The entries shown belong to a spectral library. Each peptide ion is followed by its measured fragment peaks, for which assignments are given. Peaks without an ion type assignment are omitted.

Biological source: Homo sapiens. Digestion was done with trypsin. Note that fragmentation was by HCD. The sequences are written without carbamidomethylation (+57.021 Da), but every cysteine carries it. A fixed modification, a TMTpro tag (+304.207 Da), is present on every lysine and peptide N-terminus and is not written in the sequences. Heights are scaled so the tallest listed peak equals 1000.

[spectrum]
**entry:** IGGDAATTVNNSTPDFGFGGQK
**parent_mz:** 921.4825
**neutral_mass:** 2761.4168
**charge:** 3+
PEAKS
120.081, 323 imm. F
173.128, 99 int TV-CO
177.102, 59 int FG-CO
184.071, 86 int NS-H2O
185.092, 265 int PD-CO
201.123, 73 int TV
202.082, 80 int NS
205.097, 62 int FG
213.087, 558 int PD
214.118, 60 int VN
229.093, 152 int NN
298.115, 160 int NNS-H2O
305.216, 235 whole tag
316.125, 75 int NNS
360.155, 131 int PDF
390.305, 111 a1
417.175, 127 int NNST
418.300, 395 b1
451.321, 754 y1
475.318, 96 b2
532.345, 63 b3
564.243, 72 int PDFGF
579.381, 176 y2
628.833, 200 y9 2+
636.400, 405 y3
647.369, 837 b4
693.422, 1000 y4
718.406, 846 b5
761.446, 110 a6
789.443, 963 b6
840.492, 302 y5
872.481, 241 b7-H2O
890.489, 474 b7
897.511, 605 y6
973.527, 521 b8-H2O
991.540, 367 b8
1044.583, 232 y7
1062.617, 60 a9
1072.596, 198 b9-H2O
1090.607, 214 b9
1159.607, 76 y8
1160.613, 88 y8 isotope
1204.655, 114 b10
1256.659, 666 y9
1257.662, 692 y9 isotope
1318.688, 68 b11
Confidence in the match: firm

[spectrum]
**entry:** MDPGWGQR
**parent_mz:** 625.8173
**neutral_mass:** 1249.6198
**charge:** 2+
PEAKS
112.087, 11 imm. R-NH3
158.092, 18 y1-NH3
159.091, 59 imm. W
175.119, 74 y1
186.087, 12 int GQ
286.151, 16 y2-NH3
305.215, 13 whole tag
341.161, 27 int PGW
343.172, 21 y3-NH3
360.198, 11 y3
398.182, 20 int PGWG
408.260, 11 a1
436.255, 25 b1
526.240, 21 int PGWGQ
529.252, 11 y4-NH3
551.282, 202 b2
683.323, 74 y6-NH3
700.350, 1000 y6
705.356, 36 b4
798.352, 14 y7-NH3
Confidence in the match: firm

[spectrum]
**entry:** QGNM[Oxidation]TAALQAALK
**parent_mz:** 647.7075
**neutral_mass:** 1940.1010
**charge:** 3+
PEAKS
244.129, 39 int TAA
271.140, 65 int QAA
305.215, 109 whole tag
313.187, 127 int ALQ
384.224, 46 int AALQ
433.274, 210 b1
451.321, 1000 y1
490.295, 90 b2
564.404, 701 y2
576.343, 48 a3
604.337, 443 b3
635.441, 693 y3
687.372, 45 b4-CH4SO
706.478, 545 y4
751.372, 193 b4
788.417, 49 b5-CH4SO
817.511, 141 y5-NH3
834.413, 54 b5-H2O
834.538, 161 y5
852.420, 129 b5
859.457, 126 b6-CH4SO
895.461, 43 a6
905.443, 35 b6-H2O
923.457, 265 b6
930.496, 198 b7-CH4SO
947.621, 43 y6
966.499, 52 a7
977.464, 31 b7-NH3
994.494, 601 b7
1043.581, 64 b8-CH4SO
1107.578, 153 b8
Confidence in the match: firm

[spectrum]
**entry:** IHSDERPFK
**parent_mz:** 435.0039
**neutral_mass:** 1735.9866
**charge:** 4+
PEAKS
110.071, 1000 imm. H
112.087, 53 imm. R-NH3
120.081, 42 imm. F
225.098, 19 int HS
278.183, 58 b2 2+
286.150, 28 int ER
305.215, 189 whole tag
348.225, 25 y3 2+
379.211, 27 b4 2+
390.304, 197 a1
418.299, 451 b1
426.274, 24 y4 2+
430.503, 18 prec-H2O 4+
430.753, 25 prec-NH3 4+
440.573, 26 y8 3+
443.735, 21 b5 2+
451.320, 122 y1
488.208, 29 int SDER
490.796, 142 y5 2+
513.271, 35 b6-NH3 2+
548.318, 28 y6 2+
555.358, 18 b2
581.362, 28 y2-NH3
591.825, 155 y7 2+
598.393, 25 y2
651.352, 16 y8-H2O 2+
660.353, 47 y8 2+
695.443, 86 y3
739.402, 18 b4-H2O
757.418, 31 b4
Confidence in the match: firm